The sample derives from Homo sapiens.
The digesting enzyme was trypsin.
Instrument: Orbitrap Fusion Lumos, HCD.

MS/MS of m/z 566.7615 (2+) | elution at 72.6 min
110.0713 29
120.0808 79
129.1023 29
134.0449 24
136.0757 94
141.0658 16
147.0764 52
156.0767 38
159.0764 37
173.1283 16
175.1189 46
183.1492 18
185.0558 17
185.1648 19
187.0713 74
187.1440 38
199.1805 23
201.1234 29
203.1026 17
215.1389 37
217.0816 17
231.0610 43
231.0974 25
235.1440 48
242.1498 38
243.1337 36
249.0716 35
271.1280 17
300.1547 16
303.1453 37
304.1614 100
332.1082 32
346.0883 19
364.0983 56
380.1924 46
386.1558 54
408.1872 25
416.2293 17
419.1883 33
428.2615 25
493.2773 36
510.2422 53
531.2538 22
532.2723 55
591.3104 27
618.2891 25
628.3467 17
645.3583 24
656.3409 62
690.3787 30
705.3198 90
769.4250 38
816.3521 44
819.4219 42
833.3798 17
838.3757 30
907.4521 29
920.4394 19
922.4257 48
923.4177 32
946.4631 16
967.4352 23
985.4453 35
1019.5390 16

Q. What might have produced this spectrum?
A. GELQSSDLFH
Confidence in the match: 90%

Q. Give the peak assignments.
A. y1 = 156.0767, y2 = 303.1453, y3 = 416.2293, y4 = 531.2538, y5 = 618.2891, y6 = 705.3198, y7 = 833.3798, y8 = 946.4631, b2 = 187.0713, b3 = 300.1547, y7-NH3 = 816.3521, y7-H2O^2+ = 408.1872, a2 = 159.0764, H immonium = 110.0713, F immonium = 120.0808

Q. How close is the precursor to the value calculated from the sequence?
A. With a calculated m/z of 566.7671, the error comes to -9.9 ppm.

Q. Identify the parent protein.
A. Procollagen-lysine,2-oxoglutarate 5-dioxygenase 1 (PLOD1, Q02809), residues 464 to 473.

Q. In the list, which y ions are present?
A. y1, y2, y3, y4, y5, y6, y7 and y8.

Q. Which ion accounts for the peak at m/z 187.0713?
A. m/z 187.0713: b2, the first 2 residues (GE), charge 1+.